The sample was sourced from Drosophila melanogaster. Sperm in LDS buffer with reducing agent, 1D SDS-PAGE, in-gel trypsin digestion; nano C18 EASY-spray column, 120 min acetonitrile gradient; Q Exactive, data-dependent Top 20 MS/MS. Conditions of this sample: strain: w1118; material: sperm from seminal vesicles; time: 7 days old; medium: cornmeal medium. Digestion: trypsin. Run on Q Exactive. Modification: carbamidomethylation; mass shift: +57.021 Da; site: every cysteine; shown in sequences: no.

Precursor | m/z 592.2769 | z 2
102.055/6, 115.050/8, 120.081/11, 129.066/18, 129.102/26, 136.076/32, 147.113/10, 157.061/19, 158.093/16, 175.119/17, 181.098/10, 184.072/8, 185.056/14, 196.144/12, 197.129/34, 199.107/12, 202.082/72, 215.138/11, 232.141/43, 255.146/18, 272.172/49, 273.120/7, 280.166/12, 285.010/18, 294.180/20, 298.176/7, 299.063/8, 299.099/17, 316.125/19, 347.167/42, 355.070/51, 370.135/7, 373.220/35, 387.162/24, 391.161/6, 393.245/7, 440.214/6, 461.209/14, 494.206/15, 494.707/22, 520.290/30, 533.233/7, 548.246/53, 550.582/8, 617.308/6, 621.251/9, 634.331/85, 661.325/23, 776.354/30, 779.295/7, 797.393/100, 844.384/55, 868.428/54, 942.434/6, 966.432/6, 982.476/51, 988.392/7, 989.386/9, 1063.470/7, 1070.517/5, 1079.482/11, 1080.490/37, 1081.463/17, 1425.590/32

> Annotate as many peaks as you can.
175.119 y1 +R | 272.172 y2 +P | 373.220 y3 +T | 520.290 y4 +F | 634.331 y5 +N | 797.393 y6 +Y | 868.428 y7 +A | 982.476 y8 +N | 202.082 b2 +NS | 316.125 b3 +N | 387.162 b4 +A | 158.093 y1-NH3 | 255.146 y2-NH3 | 617.308 y5-NH3 | 184.072 b2-H2O | 185.056 b2-NH3 | 299.099 b3-NH3 | 370.135 b4-NH3 | 181.098 int. TP-H2O | 199.107 int. TP | 273.120 int. SNA | 120.081 immonium F | 136.076 immonium Y

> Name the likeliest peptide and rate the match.
1. NSNAYNFTPR - 0.99

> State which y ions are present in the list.
y1, y2, y3, y4, y5, y6, y7 and y8.

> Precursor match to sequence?
The error is -2.1 ppm, given a calculated m/z of 592.2782.

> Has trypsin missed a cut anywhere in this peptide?
The peptide contains none.

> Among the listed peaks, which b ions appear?
b2, b3 and b4.